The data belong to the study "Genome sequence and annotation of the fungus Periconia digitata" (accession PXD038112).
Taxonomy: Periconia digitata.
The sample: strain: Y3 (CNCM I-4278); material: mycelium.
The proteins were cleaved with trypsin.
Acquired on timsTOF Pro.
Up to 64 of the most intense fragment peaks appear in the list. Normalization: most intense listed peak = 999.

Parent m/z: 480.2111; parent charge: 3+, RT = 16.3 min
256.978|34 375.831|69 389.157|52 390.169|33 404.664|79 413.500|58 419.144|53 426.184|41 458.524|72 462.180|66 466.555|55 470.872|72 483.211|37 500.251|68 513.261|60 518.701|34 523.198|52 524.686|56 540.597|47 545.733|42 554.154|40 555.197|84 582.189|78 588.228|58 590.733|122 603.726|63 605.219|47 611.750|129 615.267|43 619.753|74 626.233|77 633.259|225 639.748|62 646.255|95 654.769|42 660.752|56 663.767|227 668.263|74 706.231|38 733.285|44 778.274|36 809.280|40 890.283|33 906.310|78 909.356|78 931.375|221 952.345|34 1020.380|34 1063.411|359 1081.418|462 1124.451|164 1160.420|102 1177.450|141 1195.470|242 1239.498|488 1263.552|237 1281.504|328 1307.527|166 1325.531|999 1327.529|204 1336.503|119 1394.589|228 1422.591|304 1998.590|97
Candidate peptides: no peptide assigned